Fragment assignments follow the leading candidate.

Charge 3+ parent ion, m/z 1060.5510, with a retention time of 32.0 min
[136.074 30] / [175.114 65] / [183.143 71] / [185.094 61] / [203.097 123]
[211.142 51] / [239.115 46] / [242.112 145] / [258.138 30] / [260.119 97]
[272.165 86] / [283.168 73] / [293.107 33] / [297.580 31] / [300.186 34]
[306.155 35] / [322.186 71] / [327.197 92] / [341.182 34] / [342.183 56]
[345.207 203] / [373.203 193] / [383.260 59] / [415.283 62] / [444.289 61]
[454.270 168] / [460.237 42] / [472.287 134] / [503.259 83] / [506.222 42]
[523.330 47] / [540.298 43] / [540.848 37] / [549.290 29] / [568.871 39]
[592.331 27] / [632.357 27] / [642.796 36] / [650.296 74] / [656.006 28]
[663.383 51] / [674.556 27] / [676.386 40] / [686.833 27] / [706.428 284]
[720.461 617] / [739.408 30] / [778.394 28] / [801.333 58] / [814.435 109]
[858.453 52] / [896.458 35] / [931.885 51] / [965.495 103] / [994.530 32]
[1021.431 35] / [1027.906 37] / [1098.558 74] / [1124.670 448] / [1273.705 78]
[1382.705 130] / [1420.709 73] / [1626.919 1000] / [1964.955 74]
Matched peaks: 720.461 [y6], 1124.670 [y10], 1626.919 [y14], 472.287 [b5], 185.094 [b2-H2O], 242.112 [b3-H2O], 454.270 [b5-H2O], 444.289 [a5], 239.115 [internal-TH], 272.165 [internal-TGI], 503.259 [internal-PIYE], 136.074 [immonium Y]
Top candidate: TTGIVLDSGDGVTHTVPIYEGYALPHAILR(+14.02) (very weak, 35%)
Precursor neutral mass: 3178.631 Da

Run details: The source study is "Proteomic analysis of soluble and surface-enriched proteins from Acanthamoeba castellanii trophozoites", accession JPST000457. Conditions of this sample: organism: Acanthamoeba castellanii; material: trophozoite cells; method: SDS-PAGE gel bands, nanoESI LC-MS/MS. The digest was prepared with trypsin.